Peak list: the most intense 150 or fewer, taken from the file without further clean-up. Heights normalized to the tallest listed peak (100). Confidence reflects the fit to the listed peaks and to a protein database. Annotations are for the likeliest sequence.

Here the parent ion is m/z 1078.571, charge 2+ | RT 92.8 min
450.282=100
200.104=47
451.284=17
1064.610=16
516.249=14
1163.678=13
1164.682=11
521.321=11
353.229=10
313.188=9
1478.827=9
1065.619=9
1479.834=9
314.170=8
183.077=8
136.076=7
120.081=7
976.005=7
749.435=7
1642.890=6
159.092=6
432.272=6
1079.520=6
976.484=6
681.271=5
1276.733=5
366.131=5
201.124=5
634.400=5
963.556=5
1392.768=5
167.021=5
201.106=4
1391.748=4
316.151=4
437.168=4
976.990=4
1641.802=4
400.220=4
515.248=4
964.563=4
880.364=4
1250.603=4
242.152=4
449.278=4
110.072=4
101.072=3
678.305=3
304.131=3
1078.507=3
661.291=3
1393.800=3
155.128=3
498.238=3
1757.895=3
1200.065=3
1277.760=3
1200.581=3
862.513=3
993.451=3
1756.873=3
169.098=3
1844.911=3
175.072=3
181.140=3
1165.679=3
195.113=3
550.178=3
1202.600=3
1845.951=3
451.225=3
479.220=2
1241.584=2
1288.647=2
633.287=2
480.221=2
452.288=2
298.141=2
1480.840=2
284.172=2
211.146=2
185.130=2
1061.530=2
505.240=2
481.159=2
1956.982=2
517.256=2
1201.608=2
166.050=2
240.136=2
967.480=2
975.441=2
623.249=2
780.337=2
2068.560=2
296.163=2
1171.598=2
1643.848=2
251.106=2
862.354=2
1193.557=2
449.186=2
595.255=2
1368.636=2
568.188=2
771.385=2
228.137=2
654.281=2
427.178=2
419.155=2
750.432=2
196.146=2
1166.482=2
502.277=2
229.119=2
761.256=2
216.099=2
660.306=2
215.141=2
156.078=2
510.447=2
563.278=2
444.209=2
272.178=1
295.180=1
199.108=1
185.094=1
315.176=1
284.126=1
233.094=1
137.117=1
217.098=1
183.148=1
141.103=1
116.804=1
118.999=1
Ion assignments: {"155.128": "y1 +K(+8)", "353.229": "y3 +PT", "450.282": "y4 +P", "521.321": "y5 +A", "634.400": "y6 +L", "749.435": "y7 +D", "862.513": "y8 +L", "963.556": "y9 +T", "1064.610": "y10 +T", "1163.678": "y11 +V", "1478.827": "y14 +SDI", "200.104": "b2 +AQ", "313.188": "b3 +L", "400.220": "b4 +S", "515.248": "b5 +D", "678.305": "b6 +Y", "880.364": "b8 +SD", "993.451": "b9 +I", "1193.557": "b11 +VT", "137.117": "y1-H2O", "432.272": "y4-H2O", "183.077": "b2-NH3", "295.180": "b3-H2O", "296.163": "b3-NH3", "660.306": "b6-H2O", "661.291": "b6-NH3", "862.354": "b8-H2O", "975.441": "b9-H2O", "141.103": "int(AP-CO)", "169.098": "int(AP)", "185.130": "int(LA)", "195.113": "int(PP)", "199.108": "int(PT)", "201.124": "int(LS)", "215.141": "int(TL)", "229.119": "int(DI)", "242.152": "int(QL)", "298.141": "int(LSD-H2O)", "316.151": "int(LSD)", "366.131": "int(SDY)", "444.209": "int(QLSD)", "481.159": "int(DYSD)", "101.072": "Imm-Q", "136.076": "Imm-Y", "201.106": "b2 isotope", "451.284": "y4 isotope", "452.288": "y4 2nd isotope", "750.432": "y7 isotope", "964.563": "y9 isotope", "1065.619": "y10 isotope", "1164.682": "y11 isotope", "1165.679": "y11 2nd isotope", "1479.834": "y14 isotope", "1480.840": "y14 2nd isotope"}
Best match: AQLSDYSDIVTTLDLAPPTK(+8), probability 0.99
Calculated monoisotopic mass: 2155.1140 Da | Bond coverage: 16 of 19 | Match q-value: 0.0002 | Protein: Double-strand-break repair protein rad21 homolog (RAD21, O60216) | Residues: 339-358 | Taxon: Homo sapiens | Order not shown by the fragments: A1-Q2, S7-D8, P18-T19

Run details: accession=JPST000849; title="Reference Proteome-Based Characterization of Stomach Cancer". Taxonomy: Homo sapiens. Experimental condition: strain: SNU-16; material: cells; health: stomach cancer; fraction: fraction 6. Protease used: trypsin. The instrument in this experiment was Q Exactive; ions were fragmented by HCD.